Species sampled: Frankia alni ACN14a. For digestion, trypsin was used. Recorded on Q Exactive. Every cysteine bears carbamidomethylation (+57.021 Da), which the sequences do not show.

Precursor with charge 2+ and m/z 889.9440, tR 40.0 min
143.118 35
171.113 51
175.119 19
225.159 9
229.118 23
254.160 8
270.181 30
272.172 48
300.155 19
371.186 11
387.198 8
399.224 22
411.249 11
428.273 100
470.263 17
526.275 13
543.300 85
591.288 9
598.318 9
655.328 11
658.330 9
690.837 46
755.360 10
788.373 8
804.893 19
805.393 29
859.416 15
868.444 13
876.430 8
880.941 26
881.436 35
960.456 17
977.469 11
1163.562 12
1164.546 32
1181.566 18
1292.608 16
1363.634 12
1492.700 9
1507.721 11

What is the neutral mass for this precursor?
The expression (m/z − 1.00728) × 2 evaluates to 1777.873 Da.

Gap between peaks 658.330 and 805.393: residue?
Measured gap 147.063 versus residue mass 147.068: a match to phenylalanine (F).

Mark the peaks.
y1 +R (175.119); y2 +P (272.172); y3 +R (428.273); y4 +D (543.300); y5 +D (658.330); y6 +F (805.393); y7 +A (876.430); y8 +T (977.469); y10 +GF (1181.566); y10^2+ (591.288); y12^2+ +AQ (690.837); y13^2+ +E (755.360); y14^2+ +V (804.893); b2 +AV (171.113); b3 +V (270.181); b4 +E (399.224); b5 +A (470.263); b6 +Q (598.318); b14 (1507.721); y2-H2O (254.160); y3-NH3 (411.249); y4-NH3 (526.275); y6-NH3 (788.373); y7-NH3 (859.416); y8-NH3 (960.456); y10-H2O (1163.562); y10-NH3 (1164.546); y11-NH3 (1292.608); y12-NH3 (1363.634); y13-NH3 (1492.700); a2 (143.118); precursor-H2O^2+ (880.941); precursor-NH3^2+ (881.436); int. VE (229.118); int. VEA (300.155)

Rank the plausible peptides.
AVVEAQGFTAFDDRPR
Assignment confidence: high
Other contenders: none

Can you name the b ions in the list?
b2, b3, b4, b5, b6 and b14.